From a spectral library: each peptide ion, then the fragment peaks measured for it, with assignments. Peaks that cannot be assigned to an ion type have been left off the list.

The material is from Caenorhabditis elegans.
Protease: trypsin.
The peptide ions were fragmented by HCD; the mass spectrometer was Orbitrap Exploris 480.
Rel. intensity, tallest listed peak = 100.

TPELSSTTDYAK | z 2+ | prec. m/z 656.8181
129.1018: 29 y1-H2O
130.0855: 20 y1-NH3
136.0749: 18 immonium Y
147.1118: 37 y1
171.1118: 47 a2
199.1065: 71 b2
200.1382: 7 y2-H2O
201.1221: 23 y2-NH3
218.1489: 25 y2
227.1015: 51 internal-PE
310.1393: 11 b3-H2O
328.1488: 54 b3
340.1846: 12 internal-PEL
381.2122: 26 y3
413.2381: 9 a4
423.2224: 4 b4-H2O
427.2177: 6 internal-PELS
441.2313: 16 b4
496.2382: 9 y4
528.2667: 6 b5
597.2869: 23 y5
606.2899: 76 y11++
647.8055: 12 prec-H2O++
698.3294: 16 y6
785.3644: 38 y7
854.3932: 6 y8-H2O
872.3942: 100 y8
932.4175: 9 b9
985.4794: 78 y9
1096.5093: 11 y10-H2O
1114.5199: 55 y10
1211.5712: 6 y11
Match probability: 0.99